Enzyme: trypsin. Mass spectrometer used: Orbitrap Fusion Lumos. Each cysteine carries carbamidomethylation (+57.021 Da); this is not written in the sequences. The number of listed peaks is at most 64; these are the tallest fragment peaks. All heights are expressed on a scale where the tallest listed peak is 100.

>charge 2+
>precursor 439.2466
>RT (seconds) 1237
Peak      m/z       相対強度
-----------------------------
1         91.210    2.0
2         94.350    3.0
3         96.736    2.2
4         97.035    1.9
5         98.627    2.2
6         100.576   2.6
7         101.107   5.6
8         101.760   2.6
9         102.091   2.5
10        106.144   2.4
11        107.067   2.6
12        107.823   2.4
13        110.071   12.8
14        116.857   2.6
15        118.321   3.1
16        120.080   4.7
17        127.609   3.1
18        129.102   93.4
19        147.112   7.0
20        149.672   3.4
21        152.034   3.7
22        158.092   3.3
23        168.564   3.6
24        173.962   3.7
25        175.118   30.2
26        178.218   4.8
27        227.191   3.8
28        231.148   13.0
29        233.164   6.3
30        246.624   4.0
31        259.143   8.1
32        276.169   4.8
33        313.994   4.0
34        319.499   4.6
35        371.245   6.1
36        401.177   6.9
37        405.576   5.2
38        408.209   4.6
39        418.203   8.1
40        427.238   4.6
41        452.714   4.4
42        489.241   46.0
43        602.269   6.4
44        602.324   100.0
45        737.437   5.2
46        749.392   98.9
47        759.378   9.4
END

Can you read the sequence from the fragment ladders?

The uncharged mass of the precursor at m/z 439.2466 (2+) is 876.479 Da.

y series, read from the C-terminus, beginning at water plus a proton (19.018):
y1 175.118: +156.100 = R
y3 418.203: +243.085 = maybe D + Q, or E + N, or G + W; order not shown
y4 489.241: +71.038 = A
y5 602.324: +113.083 = L/I
y6 749.392: +147.068 = F
How far from the last y ion to MH+? 128.09 = K

From these steps alone: KFLA[243.085]R. L = Leu or Ile.

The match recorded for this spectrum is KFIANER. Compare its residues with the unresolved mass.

243.085 = NE (calculated 243.086)
Whole peptide: calculated 876.482 Da, measured 876.479.

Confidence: confident, 99%
Ions assigned: {"175.118": "y1+", "418.203": "y3+", "489.241": "y4+", "602.324": "y5+", "749.392": "y6+", "276.169": "b2+", "158.092": "y1-NH3+", "401.177": "y3-NH3+", "259.143": "b2-NH3+", "371.245": "b3-H2O+", "101.107": "a1+", "120.080": "Imm-F"}